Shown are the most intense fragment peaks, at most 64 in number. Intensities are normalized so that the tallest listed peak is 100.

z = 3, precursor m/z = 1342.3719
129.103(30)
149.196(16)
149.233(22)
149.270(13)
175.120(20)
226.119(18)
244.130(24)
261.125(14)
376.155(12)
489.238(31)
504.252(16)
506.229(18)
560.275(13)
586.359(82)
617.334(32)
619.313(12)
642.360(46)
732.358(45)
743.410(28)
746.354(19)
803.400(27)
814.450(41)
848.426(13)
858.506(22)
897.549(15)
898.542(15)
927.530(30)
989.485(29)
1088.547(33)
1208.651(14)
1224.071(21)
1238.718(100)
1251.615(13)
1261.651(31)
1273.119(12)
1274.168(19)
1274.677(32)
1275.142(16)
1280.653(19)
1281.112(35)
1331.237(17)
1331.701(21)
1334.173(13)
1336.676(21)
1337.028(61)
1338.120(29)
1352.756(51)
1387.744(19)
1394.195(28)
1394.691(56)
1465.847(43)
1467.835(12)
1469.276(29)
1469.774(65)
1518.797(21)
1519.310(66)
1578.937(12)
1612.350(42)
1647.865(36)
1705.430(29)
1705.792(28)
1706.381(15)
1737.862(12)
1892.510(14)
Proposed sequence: KDPYLDAWVYNLMTENNIEHLLNPTLIATPEQLR (confidence 0.90)
PTMs: none | Chemical formula: C182H282N46O55S | Monoisotopic mass: 4024.0404 Da | Bonds covered: 20 of 33 | Taxon: Nitratidesulfovibrio vulgaris | Measured neutral mass: 4024.094 Da
What each peak is:
175.120,y1
642.360,y5
743.410,y6
814.450,y7
927.530,y8
1238.718,y11
1352.756,y12
1465.847,y13
1578.937,y14
858.506,y15²⁺
1208.651,y21²⁺
1274.168,y22²⁺
1387.744,y24²⁺
1469.276,y25²⁺
1518.797,y26²⁺
244.130,b2
504.252,b4
617.334,b5
732.358,b6
803.400,b7
989.485,b8
1088.547,b9
1251.615,b10
1224.071,b20²⁺
1394.195,b23²⁺
226.119,b2-H2O
1336.676,p-NH3³⁺
261.125,internal PY
376.155,internal DPY
489.238,internal DPYL
560.275,internal PYLDA
746.354,internal PYLDAW
1274.677,y22²⁺ M+1
1394.691,b23²⁺ M+1
1469.774,y25²⁺ M+1
1519.310,y26²⁺ M+1

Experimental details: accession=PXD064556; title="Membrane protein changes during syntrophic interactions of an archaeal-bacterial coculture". Species listed for the study: Nitratidesulfovibrio vulgaris str. Hildenborough and Methanococcus maripaludis S2. Conditions of this sample: material: whole cells; medium: CCMA medium, anaerobic, 37 °C; time: stationary phase. Proteolysis was carried out with trypsin. Spectra were acquired by HCD fragmentation; the instrument was Orbitrap Exploris 480.